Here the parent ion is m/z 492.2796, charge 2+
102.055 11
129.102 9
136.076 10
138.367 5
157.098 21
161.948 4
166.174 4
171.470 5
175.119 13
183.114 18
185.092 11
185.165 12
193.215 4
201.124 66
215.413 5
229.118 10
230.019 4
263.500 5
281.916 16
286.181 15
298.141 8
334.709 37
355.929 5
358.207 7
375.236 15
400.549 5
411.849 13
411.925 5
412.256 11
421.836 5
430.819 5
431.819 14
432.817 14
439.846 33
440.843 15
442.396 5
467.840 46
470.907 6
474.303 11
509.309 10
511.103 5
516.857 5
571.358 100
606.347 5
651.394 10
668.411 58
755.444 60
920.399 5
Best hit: EVSPPVTVR [near certain]
PTMs: none | Chemical formula: C43H74N12O14 | Precursor mass error: -0.1 ppm | Share of listed intensity explained: 58% | Precursor neutral mass: 982.545 Da | Order taken from the database: E1-V2, T7-V8
Labelled peaks: 102.055 = a_1, 157.098 = int SP-CO, 175.119 = y_1, 185.092 = int SP, 201.124 = a_2, 229.118 = b_2, 286.181 = y_5++, 298.141 = b_3-H2O, 334.709 = y_6++, 358.207 = y_3-NH3, 375.236 = y_3, 474.303 = y_4, 571.358 = y_5, 668.411 = y_6, 755.444 = y_7

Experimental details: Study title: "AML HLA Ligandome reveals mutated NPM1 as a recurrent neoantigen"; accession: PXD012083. The sample comes from Homo sapiens. Sample conditions: material: peripheral blood mononuclear cells; clinical group: acute myeloid leukemia; extract: HLA-bound peptides (immunoprecipitation). Enzyme field: none; sample not digested. Fragmentation was done with HCD.